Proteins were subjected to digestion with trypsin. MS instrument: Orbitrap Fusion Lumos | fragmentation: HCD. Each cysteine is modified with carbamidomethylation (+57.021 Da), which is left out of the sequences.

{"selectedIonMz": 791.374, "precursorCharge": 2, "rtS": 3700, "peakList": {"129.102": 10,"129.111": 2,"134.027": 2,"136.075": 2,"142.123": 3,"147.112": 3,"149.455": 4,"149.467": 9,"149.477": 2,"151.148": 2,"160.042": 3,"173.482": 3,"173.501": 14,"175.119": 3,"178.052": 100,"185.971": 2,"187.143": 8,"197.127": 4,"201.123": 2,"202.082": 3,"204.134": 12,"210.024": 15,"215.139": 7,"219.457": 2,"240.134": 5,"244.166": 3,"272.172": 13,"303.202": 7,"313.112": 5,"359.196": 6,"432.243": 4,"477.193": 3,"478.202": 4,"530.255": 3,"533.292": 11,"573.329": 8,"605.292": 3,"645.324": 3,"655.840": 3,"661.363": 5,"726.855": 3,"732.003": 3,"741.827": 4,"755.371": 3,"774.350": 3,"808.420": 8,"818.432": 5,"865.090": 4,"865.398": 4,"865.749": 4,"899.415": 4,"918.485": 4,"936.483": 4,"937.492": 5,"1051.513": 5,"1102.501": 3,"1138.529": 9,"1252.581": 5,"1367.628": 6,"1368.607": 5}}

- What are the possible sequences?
  LTDNSN[Deamidated]QFQTEVGK
Confidence: 0.98

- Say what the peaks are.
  [(147.112, "y1"), (204.134, "y2"), (303.202, "y3"), (432.243, "y4"), (533.292, "y5"), (661.363, "y6"), (808.420, "y7"), (936.483, "y8"), (1051.513, "y9"), (1138.529, "y10"), (1252.581, "y11"), (1367.628, "y12"), (215.139, "b2"), (129.102, "y1-H2O"), (918.485, "y8-H2O"), (197.127, "b2-H2O"), (187.143, "a2")]